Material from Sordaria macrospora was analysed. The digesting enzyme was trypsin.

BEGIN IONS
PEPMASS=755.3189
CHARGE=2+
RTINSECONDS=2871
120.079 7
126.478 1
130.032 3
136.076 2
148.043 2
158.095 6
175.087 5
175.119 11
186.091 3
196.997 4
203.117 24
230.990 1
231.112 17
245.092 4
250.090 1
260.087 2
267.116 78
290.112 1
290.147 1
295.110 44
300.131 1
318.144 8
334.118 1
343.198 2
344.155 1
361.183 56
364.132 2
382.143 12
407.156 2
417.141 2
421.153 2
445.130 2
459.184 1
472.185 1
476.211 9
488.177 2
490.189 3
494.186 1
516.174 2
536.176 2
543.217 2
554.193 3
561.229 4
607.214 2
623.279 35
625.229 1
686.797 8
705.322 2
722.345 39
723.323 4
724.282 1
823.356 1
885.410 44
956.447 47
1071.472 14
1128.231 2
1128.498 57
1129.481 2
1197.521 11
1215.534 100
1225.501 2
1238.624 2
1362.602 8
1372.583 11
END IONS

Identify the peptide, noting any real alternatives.
M(+15.99)FSGDAYVFDGER - 99%

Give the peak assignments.
175.119 → y1
361.183 → y3
476.211 → y4
623.279 → y5
722.345 → y6
885.410 → y7
956.447 → y8
1071.472 → y9
1128.498 → y10
1215.534 → y11
1362.602 → y12
295.110 → b2
382.143 → b3
554.193 → b5
625.229 → b6
158.095 → y1-NH3
344.155 → y3-NH3
459.184 → y4-NH3
705.322 → y6-NH3
1197.521 → y11-H2O
231.112 → b2-CH4SO
318.144 → b3-CH4SO
364.132 → b3-H2O
421.153 → b4-H2O
536.176 → b5-H2O
561.229 → b6-CH4SO
607.214 → b6-H2O
267.116 → a2
723.323 → p-CH4SO^2+
260.087 → int SGD
407.156 → int FSGD
120.079 → immonium F
136.076 → immonium Y

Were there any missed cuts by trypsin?
Zero missed sites.

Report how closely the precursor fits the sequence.
Calculated m/z 755.3194 implies an error of -0.6 ppm.

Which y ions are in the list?
y1, y3, y4, y5, y6, y7, y8, y9, y10, y11 and y12.

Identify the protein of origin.
Polyketide synthase (SMACR_03130, A0A8S9A1B2), residues 1586 to 1598 (not unique: other genes encoding it, 1).